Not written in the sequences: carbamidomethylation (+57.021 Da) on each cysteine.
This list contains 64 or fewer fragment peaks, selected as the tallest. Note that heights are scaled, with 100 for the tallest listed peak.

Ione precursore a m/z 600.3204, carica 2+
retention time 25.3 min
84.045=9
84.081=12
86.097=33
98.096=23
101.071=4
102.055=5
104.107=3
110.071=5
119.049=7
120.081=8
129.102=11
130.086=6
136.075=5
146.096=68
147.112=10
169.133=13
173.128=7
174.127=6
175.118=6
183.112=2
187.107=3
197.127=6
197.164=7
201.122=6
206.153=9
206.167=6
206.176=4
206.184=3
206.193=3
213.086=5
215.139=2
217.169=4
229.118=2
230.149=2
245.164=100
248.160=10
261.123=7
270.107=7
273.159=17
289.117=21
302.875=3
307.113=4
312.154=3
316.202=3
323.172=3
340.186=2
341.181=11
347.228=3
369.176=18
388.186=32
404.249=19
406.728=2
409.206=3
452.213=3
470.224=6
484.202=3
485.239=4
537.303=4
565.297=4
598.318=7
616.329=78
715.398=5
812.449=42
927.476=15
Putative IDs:
1) [+26.0157]-VFDPVPDGVTK [fairly confident]
PTMs: an acetaldehyde adduct on the N-terminus | Theoretical neutral mass: 1198.6234 Da | Cleavages seen: 8 of 10 | Species: Mus musculus | Order taken from the database: V1-F2, P6-D7
Peak labels:
m/z 84.081: imm(K-NH3)
m/z 98.096: a(1)
m/z 120.081: imm(F)
m/z 129.102: y(1)-H2O
m/z 130.086: y(1)-NH3
m/z 147.112: y(1)
m/z 169.133: PV-CO internal
m/z 173.128: VT-CO internal
m/z 183.112: VT-H2O internal
m/z 197.127: PV internal
m/z 201.122: VT internal
m/z 213.086: DP internal
m/z 230.149: y(2)-H2O
m/z 245.164: a(2)
m/z 248.160: y(2)
m/z 270.107: PDG internal
m/z 273.159: b(2)
m/z 312.154: DPV internal
m/z 347.228: y(3)
m/z 369.176: VPDG internal
m/z 388.186: b(3)
m/z 404.249: y(4)
m/z 406.728: y(8)²⁺
m/z 409.206: DPVP internal
m/z 470.224: PDGVT internal
m/z 485.239: b(4)
m/z 565.297: PVPDGV internal
m/z 598.318: y(6)-H2O
m/z 616.329: y(6)
m/z 715.398: y(7)
m/z 812.449: y(8)
m/z 927.476: y(9)

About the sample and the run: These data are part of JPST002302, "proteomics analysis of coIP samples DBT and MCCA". organism=Mus musculus. Conditions of this sample: treatment: anti-MCCA antibody pull-down. Cleaved with trypsin. Instrument: Q Exactive (fragmentation by HCD).